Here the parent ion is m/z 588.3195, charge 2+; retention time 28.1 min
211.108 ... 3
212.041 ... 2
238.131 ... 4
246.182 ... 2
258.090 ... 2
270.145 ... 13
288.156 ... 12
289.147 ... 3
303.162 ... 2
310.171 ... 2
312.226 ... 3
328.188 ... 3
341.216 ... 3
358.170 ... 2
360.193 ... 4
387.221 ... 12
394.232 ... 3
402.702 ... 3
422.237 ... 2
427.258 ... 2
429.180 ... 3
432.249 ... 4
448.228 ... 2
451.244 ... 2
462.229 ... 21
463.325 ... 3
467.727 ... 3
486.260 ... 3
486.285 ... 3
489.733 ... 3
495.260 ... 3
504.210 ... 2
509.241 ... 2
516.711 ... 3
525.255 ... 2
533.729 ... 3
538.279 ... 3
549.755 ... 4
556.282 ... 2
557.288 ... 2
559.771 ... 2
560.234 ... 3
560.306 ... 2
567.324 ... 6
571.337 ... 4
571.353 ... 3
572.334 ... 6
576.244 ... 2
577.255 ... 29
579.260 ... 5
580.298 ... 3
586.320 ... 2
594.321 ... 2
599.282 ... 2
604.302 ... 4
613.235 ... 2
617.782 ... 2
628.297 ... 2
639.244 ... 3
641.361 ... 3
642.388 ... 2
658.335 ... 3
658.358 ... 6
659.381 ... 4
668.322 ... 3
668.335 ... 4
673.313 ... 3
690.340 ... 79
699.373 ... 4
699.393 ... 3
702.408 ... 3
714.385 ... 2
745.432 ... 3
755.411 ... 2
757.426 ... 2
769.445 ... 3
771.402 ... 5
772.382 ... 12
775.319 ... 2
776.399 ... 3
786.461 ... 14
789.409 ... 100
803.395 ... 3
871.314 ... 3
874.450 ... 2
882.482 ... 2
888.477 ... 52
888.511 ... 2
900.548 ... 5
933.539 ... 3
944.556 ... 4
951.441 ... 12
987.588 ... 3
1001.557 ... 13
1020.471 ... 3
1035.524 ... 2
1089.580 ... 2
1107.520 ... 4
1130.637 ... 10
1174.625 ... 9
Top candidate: SSLVVLDSAER
Chance of being right: 99%
Calculated monoisotopic mass: 1174.6194 Da
Cleavages seen: 6 of 10
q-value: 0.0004
Source protein: DNA-directed RNA polymerase subunit beta' (rpoC, P0A8T8)
Location: 1057-1067
Species: Escherichia coli
Peptide ends: one end was not made by the enzyme
What each peak is:
462.23 → y4
577.26 → y5 +D
690.34 → y6 +L
789.41 → y7 +V
888.48 → y8 +V
1001.56 → y9 +L
288.16 → b3 +SSL
387.22 → b4 +V
486.29 → b5 +V
358.17 → y3-NH3
560.23 → y5-NH3
673.31 → y6-NH3
771.40 → y7-H2O
772.38 → y7-NH3
270.15 → b3-H2O
312.23 → int. LVV
328.19 → int. VLD

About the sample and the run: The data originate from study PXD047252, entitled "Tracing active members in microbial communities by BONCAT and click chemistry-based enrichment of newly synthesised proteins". Species listed for the study: Saccharomyces cerevisiae and Escherichia coli str. K-12 substr. W3110. Protease used: trypsin. Instrument used: Bruker Daltonics timsTOF series.